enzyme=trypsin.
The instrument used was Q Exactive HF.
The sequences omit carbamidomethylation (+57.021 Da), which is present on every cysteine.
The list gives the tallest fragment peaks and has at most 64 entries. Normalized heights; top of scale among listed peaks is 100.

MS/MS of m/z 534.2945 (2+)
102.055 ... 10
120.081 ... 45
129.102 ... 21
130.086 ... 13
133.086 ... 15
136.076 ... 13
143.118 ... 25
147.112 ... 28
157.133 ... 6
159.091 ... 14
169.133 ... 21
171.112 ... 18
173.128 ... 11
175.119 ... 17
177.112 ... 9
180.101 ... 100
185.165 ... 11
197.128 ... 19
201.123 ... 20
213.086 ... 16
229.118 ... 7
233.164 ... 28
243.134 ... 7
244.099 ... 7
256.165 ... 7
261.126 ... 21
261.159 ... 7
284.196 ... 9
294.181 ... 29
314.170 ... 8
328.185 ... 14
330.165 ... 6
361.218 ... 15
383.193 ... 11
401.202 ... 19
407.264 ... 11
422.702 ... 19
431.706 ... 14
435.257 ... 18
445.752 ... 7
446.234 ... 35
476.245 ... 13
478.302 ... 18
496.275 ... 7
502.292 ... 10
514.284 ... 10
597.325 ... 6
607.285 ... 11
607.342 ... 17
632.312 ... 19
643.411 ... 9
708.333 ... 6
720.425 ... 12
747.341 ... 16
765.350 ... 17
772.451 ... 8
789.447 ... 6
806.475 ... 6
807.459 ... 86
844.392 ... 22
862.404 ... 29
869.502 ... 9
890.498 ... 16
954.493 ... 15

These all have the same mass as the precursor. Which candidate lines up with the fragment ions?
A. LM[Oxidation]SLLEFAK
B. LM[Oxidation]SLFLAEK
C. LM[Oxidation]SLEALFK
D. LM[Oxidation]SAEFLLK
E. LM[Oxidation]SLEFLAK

C; LM[Oxidation]SLEALFK.

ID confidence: high
Fragment annotation: 147.112: y1, 294.181: y2, 407.264: y3, 478.302: y4, 607.342: y5, 720.425: y6, 807.459: y7, 954.493: y8, 261.126: b2, 129.102: y1-H2O, 130.086: y1-NH3, 789.447: y7-H2O, 890.498: y8-CH4SO, 197.128: b2-CH4SO, 597.325: b6-CH4SO, 502.292: prec-CH4SO^2, 314.170: internal LEA, 330.165: internal SLE, 401.202: internal SLEA, 102.055: immonium E, 120.081: immonium F